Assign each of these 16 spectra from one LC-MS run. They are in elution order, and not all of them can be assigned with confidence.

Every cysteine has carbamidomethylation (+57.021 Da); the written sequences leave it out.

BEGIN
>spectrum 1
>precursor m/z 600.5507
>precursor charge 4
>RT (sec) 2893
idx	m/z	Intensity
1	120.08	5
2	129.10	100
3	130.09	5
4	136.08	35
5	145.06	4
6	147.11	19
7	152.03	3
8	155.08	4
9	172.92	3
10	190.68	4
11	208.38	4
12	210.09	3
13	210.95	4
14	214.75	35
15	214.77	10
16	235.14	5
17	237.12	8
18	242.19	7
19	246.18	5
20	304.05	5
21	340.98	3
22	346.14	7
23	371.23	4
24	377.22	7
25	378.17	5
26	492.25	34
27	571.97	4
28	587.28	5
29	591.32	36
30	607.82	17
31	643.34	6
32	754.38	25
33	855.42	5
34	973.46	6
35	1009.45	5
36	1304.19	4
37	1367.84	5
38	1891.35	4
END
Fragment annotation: 129.10 is y1-H2O, 591.32 is y5, 136.08 is imm. Y, 492.25 is y4, 754.38 is y6, 147.11 is y1, 607.82 is b11^2+, 377.22 is y3, 242.19 is b2, 346.14 is internal VDM, 643.34 is b12^2+, 378.17 is internal YVD, 587.28 is internal PGIGFD, 855.42 is y7, 120.08 is imm. F, 130.09 is y1-NH3, 246.18 is y2, 371.23 is b3, 155.08 is internal PG
ID: LKEEKPGIGFDASN(+0.98)GTYVDMVK
Reliability: strong, 90%
Other contenders: n/a
Explained intensity: 73%
Species: Thermodesulfobium acidiphilum
Neutral mass: 2398.174 Da

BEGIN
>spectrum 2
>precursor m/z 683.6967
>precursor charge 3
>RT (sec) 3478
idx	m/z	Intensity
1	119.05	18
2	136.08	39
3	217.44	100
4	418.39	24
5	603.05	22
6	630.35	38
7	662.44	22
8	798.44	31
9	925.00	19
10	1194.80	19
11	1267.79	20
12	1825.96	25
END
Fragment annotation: 136.08 is imm. Y, 630.35 is y6, 798.44 is y8
ID: KNDVLAAFYVEPAPGTDIK isolated at M+1
Reliability: weak, 60%
Other contenders: n/a
Neutral mass: 2048.068 Da (M+1 peak)

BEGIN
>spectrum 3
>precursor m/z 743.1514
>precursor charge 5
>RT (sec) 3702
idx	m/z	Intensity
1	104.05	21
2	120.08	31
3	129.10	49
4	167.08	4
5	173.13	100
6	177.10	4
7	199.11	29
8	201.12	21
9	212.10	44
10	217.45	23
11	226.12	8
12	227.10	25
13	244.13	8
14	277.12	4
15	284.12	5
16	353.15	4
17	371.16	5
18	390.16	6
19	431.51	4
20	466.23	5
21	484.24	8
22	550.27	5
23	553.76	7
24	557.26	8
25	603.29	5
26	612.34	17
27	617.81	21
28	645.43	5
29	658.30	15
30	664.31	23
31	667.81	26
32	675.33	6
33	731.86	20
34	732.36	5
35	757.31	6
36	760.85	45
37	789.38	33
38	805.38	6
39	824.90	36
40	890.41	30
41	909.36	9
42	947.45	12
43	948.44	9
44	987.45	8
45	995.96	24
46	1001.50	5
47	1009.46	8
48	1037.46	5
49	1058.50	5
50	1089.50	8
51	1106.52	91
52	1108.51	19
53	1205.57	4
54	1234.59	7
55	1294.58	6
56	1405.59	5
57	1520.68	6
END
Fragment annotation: 173.13 is a2, 1106.52 is y9, 212.10 is internal PN, 824.90 is y14^2+, 789.38 is y13^2+, 120.08 is imm. F, 890.41 is y15^2+, 199.11 is internal PE-CO, 227.10 is internal PE, 995.96 is y17^2+, 664.31 is y17^3+, 617.81 is y10^2+, 201.12 is b2, 104.05 is imm. M, 731.86 is y12^2+, 612.34 is internal PEGSIK, 658.30 is y5, 947.45 is y16^2+, 557.26 is y4, 1009.46 is y8, 1089.50 is y9-NH3, 987.45 is y17-NH3^2+, 484.24 is b5, 244.13 is internal DK, 553.76 is y9^2+, 390.16 is internal PYE, 675.33 is y11^2+, 805.38 is y6, 1294.58 is b24-NH3^2+, 466.23 is b5-H2O, 284.12 is internal PEG, 550.27 is y14^3+, 371.16 is internal PEGS
ID: TVPEGSIKPYEGFEADPNMADLDKPGFFTHNMR isolated at M+1
Reliability: strong, 90%
Other contenders: n/a
Explained intensity: 72%
Species: Thermodesulfobium acidiphilum
Neutral mass: 3710.721 Da (M+1 peak)

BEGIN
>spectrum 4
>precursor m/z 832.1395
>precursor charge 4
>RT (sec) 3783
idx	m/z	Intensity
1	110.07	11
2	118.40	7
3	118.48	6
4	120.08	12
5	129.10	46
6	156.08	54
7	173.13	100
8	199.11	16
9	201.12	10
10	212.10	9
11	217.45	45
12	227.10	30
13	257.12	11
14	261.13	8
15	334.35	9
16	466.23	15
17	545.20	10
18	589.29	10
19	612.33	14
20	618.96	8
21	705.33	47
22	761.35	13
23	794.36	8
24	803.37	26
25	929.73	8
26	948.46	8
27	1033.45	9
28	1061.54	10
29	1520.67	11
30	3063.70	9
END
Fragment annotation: 173.13 is a2, 156.08 is y1, 705.33 is y6, 227.10 is internal PE, 803.37 is y14^2+, 199.11 is internal PE-CO, 466.23 is b5-H2O, 612.33 is internal PEGSIK, 120.08 is imm. F, 110.07 is imm. H, 257.12 is y2, 1061.54 is y9, 545.20 is internal PNM(+15.99)AD, 201.12 is b2, 212.10 is internal PN, 948.46 is y8, 794.36 is y14-H2O^2+
ID: TVPEGSIKPYEGFEADPNM(+15.99)ADLDKPGFFTH
Reliability: weak, 60%
Other contenders: n/a
Neutral mass: 3324.529 Da

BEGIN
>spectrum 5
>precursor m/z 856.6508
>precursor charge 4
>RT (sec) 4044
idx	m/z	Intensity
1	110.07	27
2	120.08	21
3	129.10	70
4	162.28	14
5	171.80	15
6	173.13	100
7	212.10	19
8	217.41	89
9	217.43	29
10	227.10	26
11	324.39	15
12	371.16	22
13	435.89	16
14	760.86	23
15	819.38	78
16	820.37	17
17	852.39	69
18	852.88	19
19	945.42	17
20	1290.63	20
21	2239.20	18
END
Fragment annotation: 173.13 is a2, 819.38 is y7, 852.39 is y15^2+, 110.07 is imm. H, 227.10 is internal PE, 371.16 is y3, 120.08 is imm. F, 1290.63 is y11, 212.10 is internal PN, 945.42 is y17^2+
ID: TVPEGSIKPYEGFEADPNMADLDKPGFFTHN
Reliability: weak, 60%
Other contenders: n/a
Neutral mass: 3422.574 Da

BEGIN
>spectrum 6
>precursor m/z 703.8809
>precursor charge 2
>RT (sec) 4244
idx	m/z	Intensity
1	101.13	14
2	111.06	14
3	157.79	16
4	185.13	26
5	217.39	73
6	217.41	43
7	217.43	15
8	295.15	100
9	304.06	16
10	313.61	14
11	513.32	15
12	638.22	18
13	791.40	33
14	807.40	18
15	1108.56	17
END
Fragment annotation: 185.13 is b2, 807.40 is y7, 1108.56 is y10
ID: ALLMGLGVM(+15.99)DITR isolated at M+1
Reliability: weak, 50%
Other contenders: ALLM(+15.99)GLGVMDITR isolated at M+1, very weak, 25%
The fragments leave the site open.
Neutral mass: 1405.747 Da (M+1 peak)

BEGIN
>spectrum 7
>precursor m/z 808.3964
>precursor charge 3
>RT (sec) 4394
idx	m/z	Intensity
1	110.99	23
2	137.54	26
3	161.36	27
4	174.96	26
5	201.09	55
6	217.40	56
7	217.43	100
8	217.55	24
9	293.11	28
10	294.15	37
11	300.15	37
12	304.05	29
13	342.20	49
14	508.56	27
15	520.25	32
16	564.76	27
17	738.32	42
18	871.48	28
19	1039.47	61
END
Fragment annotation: 1039.47 is y9, 201.09 is b2, 738.32 is y6, 294.15 is y2, 300.15 is b3, 520.25 is y9^2+
ID: AEVIEVLNISEGEPGFSDEIM(+15.99)K isolated at M+1
Reliability: weak, 60%
Other contenders: n/a
Neutral mass: 2422.167 Da (M+1 peak)

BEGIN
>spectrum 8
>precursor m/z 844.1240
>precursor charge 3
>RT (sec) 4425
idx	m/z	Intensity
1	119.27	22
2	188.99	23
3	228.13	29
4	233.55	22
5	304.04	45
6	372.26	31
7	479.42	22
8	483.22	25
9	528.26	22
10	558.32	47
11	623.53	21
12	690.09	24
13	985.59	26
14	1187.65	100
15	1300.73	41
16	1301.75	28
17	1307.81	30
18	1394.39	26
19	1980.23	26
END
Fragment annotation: 1187.65 is y11, 558.32 is y5, 1300.73 is y12, 372.26 is y3, 483.22 is b5-NH3
ID: SAVQNAASIAGM(+15.99)ILTTNTLVADKPK
Reliability: weak, 60%
Other contenders: n/a
Neutral mass: 2529.350 Da

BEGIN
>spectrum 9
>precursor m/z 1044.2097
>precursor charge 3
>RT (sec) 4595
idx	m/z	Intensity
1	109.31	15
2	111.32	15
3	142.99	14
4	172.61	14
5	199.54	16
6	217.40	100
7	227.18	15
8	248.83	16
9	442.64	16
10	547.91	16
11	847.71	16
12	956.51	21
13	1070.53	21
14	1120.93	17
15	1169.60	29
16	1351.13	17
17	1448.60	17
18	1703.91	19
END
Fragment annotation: 1169.60 is y10, 956.51 is y8, 1070.53 is y9, 227.18 is b2
ID: ILAAISNNREDYGDITTLVNPDVVEEIR isolated at M+1
Reliability: weak, 60%
Other contenders: n/a
Neutral mass: 3129.607 Da (M+1 peak)

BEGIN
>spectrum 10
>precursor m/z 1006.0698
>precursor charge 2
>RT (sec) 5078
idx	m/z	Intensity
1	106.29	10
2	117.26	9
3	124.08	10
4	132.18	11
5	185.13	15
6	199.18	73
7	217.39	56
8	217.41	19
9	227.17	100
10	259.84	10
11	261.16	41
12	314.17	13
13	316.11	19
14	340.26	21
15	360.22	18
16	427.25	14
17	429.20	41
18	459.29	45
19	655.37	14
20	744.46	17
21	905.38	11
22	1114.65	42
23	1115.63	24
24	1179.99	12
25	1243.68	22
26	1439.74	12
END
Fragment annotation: 227.17 is b2, 199.18 is a2, 459.29 is y4, 1114.65 is y11, 429.20 is internal IAED, 261.16 is y2, 1243.68 is y12, 340.26 is b3, 316.11 is internal AED, 360.22 is y3, 744.46 is y7, 185.13 is internal IA, 427.25 is internal IIAE, 655.37 is b6, 314.17 is internal IAE
ID: LIIAEDLEGEALATIVVNK
Reliability: very strong, 99%
Other contenders: n/a
Explained intensity: 73%
Species: Thermodesulfobium acidiphilum
Neutral mass: 2010.125 Da
Peptide ends: one end was not made by the enzyme

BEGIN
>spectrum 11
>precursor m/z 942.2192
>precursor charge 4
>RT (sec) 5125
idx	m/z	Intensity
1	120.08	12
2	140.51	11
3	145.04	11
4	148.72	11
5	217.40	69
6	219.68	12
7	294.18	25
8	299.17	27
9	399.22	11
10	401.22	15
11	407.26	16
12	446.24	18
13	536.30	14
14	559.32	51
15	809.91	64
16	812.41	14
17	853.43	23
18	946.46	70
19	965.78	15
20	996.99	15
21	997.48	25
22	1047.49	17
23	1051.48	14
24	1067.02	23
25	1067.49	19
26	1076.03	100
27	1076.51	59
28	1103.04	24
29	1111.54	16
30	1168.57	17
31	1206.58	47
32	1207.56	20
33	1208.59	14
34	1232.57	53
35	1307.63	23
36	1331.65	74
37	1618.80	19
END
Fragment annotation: 1076.03 is y19^2+, 1331.65 is b13, 946.46 is y16^2+, 809.91 is y13^2+, 1232.57 is b12, 559.32 is b5, 1206.58 is y9, 299.17 is b3, 294.18 is y2, 1103.04 is y20-NH3^2+, 1067.02 is y19-H2O^2+, 853.43 is y14^2+, 1307.63 is y10, 1618.80 is y13, 1067.49 is y19-NH3^2+, 446.24 is b4, 1047.49 is y18^2+, 1111.54 is y20^2+, 407.26 is y3, 996.99 is y17^2+, 1208.59 is y22-H2O^2+, 812.41 is y6, 536.30 is y4, 120.08 is imm. F
ID: LANFLLEN(+0.98)GSDGVVLAGTTGESPTLTHQEEFELFK isolated at M+1
Reliability: strong, 90%
Other contenders: n/a
Explained intensity: 73%
Species: Thermodesulfobium acidiphilum
Neutral mass: 3764.848 Da (M+1 peak)

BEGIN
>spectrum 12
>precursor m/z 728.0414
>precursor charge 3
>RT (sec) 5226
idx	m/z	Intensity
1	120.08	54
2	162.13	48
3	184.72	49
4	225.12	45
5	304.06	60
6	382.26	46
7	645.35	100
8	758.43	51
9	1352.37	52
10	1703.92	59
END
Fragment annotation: 645.35 is y6, 120.08 is imm. F, 758.43 is y7
ID: TEVINYVN(+0.98)GGFDIIGQVVDK isolated at M+1
Reliability: weak, 50%
Other contenders: TEVIN(+0.98)YVNGGFDIIGQVVDK isolated at M+1, very weak, 10%
Neutral mass: 2181.102 Da (M+1 peak)

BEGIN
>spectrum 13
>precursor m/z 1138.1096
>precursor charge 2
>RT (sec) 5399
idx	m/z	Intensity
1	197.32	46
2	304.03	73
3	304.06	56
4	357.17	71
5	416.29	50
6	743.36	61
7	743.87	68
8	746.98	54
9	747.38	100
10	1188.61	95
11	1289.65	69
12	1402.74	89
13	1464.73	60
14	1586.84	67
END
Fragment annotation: 747.38 is y7, 1188.61 is y12, 1402.74 is y14, 357.17 is internal LQD, 1289.65 is y13, 1586.84 is y16, 416.29 is y4
ID: AM(+15.99)LQDIAILTGGDVISEDVGLK isolated at M+1
Reliability: strong, 90%
Other contenders: n/a
Explained intensity: 56%
Species: Thermodesulfobium acidiphilum
Neutral mass: 2274.205 Da (M+1 peak)

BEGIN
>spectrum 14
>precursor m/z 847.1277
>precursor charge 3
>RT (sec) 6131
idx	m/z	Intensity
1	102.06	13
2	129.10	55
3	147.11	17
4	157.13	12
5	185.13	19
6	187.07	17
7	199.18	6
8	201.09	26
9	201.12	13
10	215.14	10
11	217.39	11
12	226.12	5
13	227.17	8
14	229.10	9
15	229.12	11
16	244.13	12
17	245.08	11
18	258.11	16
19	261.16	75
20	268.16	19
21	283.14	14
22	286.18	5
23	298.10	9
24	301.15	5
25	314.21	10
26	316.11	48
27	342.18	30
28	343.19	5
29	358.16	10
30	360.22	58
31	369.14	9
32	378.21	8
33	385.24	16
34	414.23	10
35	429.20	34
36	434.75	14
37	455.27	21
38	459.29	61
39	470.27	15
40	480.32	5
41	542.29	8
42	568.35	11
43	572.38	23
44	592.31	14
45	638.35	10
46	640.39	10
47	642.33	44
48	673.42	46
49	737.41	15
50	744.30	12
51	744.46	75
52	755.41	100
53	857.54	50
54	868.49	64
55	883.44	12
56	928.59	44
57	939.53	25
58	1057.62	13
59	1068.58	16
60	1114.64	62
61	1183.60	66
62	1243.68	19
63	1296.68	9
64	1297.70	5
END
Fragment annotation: 755.41 is b7, 261.16 is y2, 744.46 is y7, 1183.60 is b11, 868.49 is b8, 1114.64 is y11, 459.29 is y4, 360.22 is y3, 129.10 is y1-H2O, 857.54 is y8, 316.11 is internal AED, 673.42 is y6, 928.59 is y9, 642.33 is b6, 429.20 is internal IAED, 342.18 is internal PML, 201.09 is internal AE, 939.53 is b9, 572.38 is y5, 455.27 is internal PMLI, 268.16 is internal LAT-H2O, 185.13 is internal IA, 1243.68 is y12, 147.11 is y1, 187.07 is internal EG, 385.24 is internal ATIV, 258.11 is internal GEA, 1068.58 is b10, 470.27 is b9^2+, 434.75 is b8^2+, 283.14 is b3-H2O, 592.31 is b11^2+, 201.12 is internal DL-CO, 102.06 is imm. E, 1057.62 is y10, 157.13 is internal IA-CO, 244.13 is y2-NH3, 568.35 is internal PMLII, 229.12 is internal DL, 245.08 is internal ED, 358.16 is internal EDL, 215.14 is internal TI, 314.21 is internal TIV, 229.10 is internal PM, 1296.68 is b12, 298.10 is internal AED-H2O, 227.17 is internal LI, 378.21 is b7^2+, 199.18 is internal LI-CO, 301.15 is b3, 343.19 is y3-NH3, 286.18 is internal LAT
ID: N(+0.98)GKPMLIIAEDLEGEALATIVVNK
Reliability: very strong, 98%
Other contenders: n/a
Explained intensity: 92%
Species: Thermodesulfobium acidiphilum
Neutral mass: 2538.361 Da

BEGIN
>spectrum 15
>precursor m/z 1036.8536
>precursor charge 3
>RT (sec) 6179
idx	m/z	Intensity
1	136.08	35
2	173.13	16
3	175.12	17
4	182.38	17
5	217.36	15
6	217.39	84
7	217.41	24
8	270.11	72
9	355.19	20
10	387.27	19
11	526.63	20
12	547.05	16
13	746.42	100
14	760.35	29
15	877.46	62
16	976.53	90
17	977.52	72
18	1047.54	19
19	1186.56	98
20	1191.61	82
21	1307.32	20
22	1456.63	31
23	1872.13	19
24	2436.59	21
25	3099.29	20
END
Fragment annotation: 746.42 is y6, 1186.56 is b11, 976.53 is y8, 1191.61 is y11, 270.11 is internal PDG, 877.46 is y7, 136.08 is imm. Y, 760.35 is b7, 387.27 is y3, 175.12 is y1
ID: TPDGFIEPESLPDGIYLAGSAVMPFDVIR isolated at M+2
Reliability: strong, 90%
Other contenders: n/a
Explained intensity: 59%
Species: Thermodesulfobium acidiphilum
Neutral mass: 3107.539 Da (M+2 peak)

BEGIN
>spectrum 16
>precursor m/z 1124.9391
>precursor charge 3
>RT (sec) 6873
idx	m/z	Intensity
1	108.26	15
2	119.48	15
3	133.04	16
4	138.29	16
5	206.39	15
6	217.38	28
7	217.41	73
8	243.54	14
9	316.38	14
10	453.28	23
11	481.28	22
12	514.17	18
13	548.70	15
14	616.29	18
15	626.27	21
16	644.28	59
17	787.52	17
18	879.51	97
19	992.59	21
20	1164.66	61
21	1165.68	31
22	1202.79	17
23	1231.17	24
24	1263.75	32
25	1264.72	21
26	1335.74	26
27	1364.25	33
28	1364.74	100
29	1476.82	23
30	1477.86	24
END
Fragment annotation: 1364.74 is y30^2+ M+1, 879.51 is y9, 644.28 is b6, 1364.25 is y30^2+, 1263.75 is y13, 481.28 is internal PGIGGV, 992.59 is y10, 626.27 is b6-H2O, 514.17 is b5-NH3, 616.29 is a6
ID: SN(+0.98)DVNLPGIGGVPSETVGTVAAAVTALGVAAHLVGR isolated at M+2
Reliability: weak, 40%
Other contenders: SNDVN(+0.98)LPGIGGVPSETVGTVAAAVTALGVAAHLVGR isolated at M+2, very weak, 20%
Neutral mass: 3371.795 Da (M+2 peak)

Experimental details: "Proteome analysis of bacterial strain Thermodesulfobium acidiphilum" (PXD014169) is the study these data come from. Biological source: Thermodesulfobium acidiphilum. Recorded for this sample: run type: fraction series; strain: 3127-1; material: cells; extract: tryptic peptides, SCX fractionated. Protease used: trypsin. Fragmentation: HCD; instrument: Q Exactive.